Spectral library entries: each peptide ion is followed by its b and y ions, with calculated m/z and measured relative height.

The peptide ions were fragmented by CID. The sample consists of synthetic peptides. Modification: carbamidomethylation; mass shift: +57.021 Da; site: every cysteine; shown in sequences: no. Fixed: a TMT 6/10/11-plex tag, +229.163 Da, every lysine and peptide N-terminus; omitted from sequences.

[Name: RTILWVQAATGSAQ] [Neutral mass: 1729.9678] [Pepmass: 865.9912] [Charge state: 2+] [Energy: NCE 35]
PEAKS
305.146|1% y(3)
362.167|3% y(4)
386.271|5% b(1)
463.215|12% y(5)
487.319|3% b(2)
534.252|9% y(6)
563.850|36% b(7)^2+
599.369|35% b(8)^2+
600.403|11% b(3)
605.289|8% y(7)
634.887|49% b(9)^2+
685.411|32% b(10)^2+
713.487|60% b(4)
733.348|32% y(8)
757.438|100% b(12)^2+
792.957|84% b(13)^2+
832.416|14% y(9)
899.566|35% b(5)
998.635|54% b(6)
1018.495|7% y(10)
1126.693|36% b(7)
1131.579|2% y(11)
1197.731|28% b(8)
1268.768|38% b(9)
1369.815|14% b(10)
1426.837|8% b(11)
1513.869|9% b(12)
1584.906|9% b(13)

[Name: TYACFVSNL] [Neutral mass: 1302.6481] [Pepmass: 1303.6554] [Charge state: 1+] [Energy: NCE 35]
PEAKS
494.281|9% b(2)
565.318|13% b(3)
725.349|28% b(4)
872.417|62% b(5)
971.486|100% b(6)
973.445|2% y(8)
1058.518|40% b(7)
1172.561|45% b(8)

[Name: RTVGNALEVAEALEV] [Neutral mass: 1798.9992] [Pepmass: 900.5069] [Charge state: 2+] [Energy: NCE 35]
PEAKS
471.290|3% b(7)^2+
535.811|12% b(8)^2+
585.346|12% b(9)^2+
586.387|2% b(3)
620.864|14% b(10)^2+
643.409|1% b(4)
685.385|60% b(11)^2+
720.904|64% b(12)^2+
757.452|2% b(5)
777.446|40% b(13)^2+
828.489|7% b(6)
841.967|100% b(14)^2+
941.573|4% b(7)
1070.616|10% b(8)
1169.684|8% b(9)
1240.721|6% b(10)
1369.764|5% b(11)
1440.801|4% b(12)
1553.885|3% b(13)